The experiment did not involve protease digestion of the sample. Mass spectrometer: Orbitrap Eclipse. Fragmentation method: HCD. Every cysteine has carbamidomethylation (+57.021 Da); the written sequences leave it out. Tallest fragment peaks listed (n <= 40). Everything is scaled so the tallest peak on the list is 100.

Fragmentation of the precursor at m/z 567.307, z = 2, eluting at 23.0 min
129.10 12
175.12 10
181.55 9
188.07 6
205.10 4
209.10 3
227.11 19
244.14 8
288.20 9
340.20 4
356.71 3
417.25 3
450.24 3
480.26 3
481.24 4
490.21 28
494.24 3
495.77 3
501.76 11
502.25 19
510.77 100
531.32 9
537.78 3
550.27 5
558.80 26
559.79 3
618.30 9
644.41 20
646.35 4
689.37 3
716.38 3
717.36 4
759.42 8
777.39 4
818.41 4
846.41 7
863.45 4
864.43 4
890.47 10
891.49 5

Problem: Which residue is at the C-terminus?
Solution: L/I (leucine or isoleucine).

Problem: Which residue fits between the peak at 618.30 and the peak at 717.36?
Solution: The gap equals 99.06 and corresponds to valine (V), which has a residue mass of 99.07.

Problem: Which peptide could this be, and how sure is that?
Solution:
1) SRMDKVERL (confident)

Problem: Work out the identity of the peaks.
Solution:
b2-NH3	227.11
b2	244.14
y2	288.20
y3	417.25
b4	490.21
b8^2	501.76
parent-NH3^2	558.80
b5	618.30
y5	644.41
a6	689.37
b6	717.36
y6	759.42
b7	846.41
y7	890.47

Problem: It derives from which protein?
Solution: Lactotransferrin (LTF, P02788), residues 620 to 628.

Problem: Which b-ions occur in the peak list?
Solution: b2, b4, b5, b6, b7 and b8.

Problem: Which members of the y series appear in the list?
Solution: y2, y3, y5, y6 and y7.

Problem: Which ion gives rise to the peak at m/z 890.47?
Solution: The peak at m/z 890.47 is assigned to y7, which represents the last 7 residues (MDKVERL), charge 1+.